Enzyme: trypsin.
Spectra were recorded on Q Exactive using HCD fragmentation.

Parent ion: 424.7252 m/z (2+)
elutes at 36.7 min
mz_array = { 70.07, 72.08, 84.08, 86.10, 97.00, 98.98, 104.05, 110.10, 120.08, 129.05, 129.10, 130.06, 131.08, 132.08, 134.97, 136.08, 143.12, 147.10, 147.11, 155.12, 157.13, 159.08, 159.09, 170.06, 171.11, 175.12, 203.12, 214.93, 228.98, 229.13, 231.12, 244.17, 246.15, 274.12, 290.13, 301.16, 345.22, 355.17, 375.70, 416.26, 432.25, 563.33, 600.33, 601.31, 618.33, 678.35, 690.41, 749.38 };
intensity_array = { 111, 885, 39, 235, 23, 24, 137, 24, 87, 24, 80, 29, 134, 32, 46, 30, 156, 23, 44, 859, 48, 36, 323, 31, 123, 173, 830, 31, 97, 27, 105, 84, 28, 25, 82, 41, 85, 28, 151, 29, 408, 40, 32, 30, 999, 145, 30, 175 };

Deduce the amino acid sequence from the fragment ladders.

The uncharged mass of the precursor at m/z 424.7252 (2+) is 847.436 Da.

y ladder, read from the C-terminal end, beginning with water plus a proton (19.018):
y1 175.12: +156.10 = R
y2 246.15: +71.03 = A
y3 345.22: +99.07 = V
y4 432.25: +87.03 = S
y5 618.33: +186.08 = W
y6 749.38: +131.05 = M
Gap from the last y ion to MH+: 99.06 = V

The sequence assigned to this spectrum is VMWSVAR, and its computed mass is 847.437 Da.

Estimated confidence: almost certain
Peak annotations: y_5 = 618.33, imm. V = 72.08, a_2 = 203.12, y_4 = 432.25, imm. W = 159.09, y_6 = 749.38, y_1 = 175.12, int VA-CO = 143.12, imm. M = 104.05, int VA = 171.11, b_2 = 231.12, y_3 = 345.22, y_5-NH3^2 = 301.16, y_5-H2O = 600.33, y_5-NH3 = 601.31, y_2 = 246.15, y_2-NH3 = 229.13, int WS = 274.12